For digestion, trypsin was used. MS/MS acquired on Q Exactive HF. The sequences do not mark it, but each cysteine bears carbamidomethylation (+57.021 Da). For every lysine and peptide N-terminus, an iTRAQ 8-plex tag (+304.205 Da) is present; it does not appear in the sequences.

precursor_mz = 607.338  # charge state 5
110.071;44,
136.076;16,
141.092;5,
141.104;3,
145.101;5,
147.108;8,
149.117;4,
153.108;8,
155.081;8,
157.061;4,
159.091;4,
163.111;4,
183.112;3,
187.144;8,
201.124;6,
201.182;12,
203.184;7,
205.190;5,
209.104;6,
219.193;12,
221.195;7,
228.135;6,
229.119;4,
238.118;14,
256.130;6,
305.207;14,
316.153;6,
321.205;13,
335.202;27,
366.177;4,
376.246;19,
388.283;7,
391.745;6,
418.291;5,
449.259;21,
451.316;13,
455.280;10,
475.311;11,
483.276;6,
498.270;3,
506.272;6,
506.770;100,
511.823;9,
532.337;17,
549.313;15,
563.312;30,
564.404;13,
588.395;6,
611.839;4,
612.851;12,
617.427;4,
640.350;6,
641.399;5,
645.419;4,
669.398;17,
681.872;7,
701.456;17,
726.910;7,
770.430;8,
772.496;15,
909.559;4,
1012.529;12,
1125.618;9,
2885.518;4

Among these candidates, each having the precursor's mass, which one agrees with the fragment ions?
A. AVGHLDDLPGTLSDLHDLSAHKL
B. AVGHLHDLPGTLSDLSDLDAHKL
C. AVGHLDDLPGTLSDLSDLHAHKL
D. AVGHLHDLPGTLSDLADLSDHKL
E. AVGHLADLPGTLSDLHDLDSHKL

(C)
Matching b and y ions: 19 for A, 9 for B, 22 for C, 8 for D and 8 for E.

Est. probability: 0.99
Peak identities: immonium H at 110.071, internal PG at 155.081, internal LS-H2O at 183.112, internal LS at 201.124, internal HA at 209.104, internal LD at 229.119, internal PGT-H2O at 238.118, internal PGT at 256.130, b4²⁺ at 335.202, internal HLD at 366.177, b1 at 376.246, b5²⁺ at 391.745, b6²⁺ at 449.259, y5²⁺ at 455.280, b2 at 475.311, b7²⁺ at 506.770, y6²⁺ at 511.823, b3 at 532.337, b8²⁺ at 563.312, y2 at 564.404, b9²⁺ at 611.839, y8²⁺ at 612.851, b10²⁺ at 640.350, a4 at 641.399, b4 at 669.398, b11-H2O²⁺ at 681.872, y3 at 701.456, y10²⁺ at 726.910, y11²⁺ at 770.430, y4 at 772.496, y5 at 909.559, b7 at 1012.529, b8 at 1125.618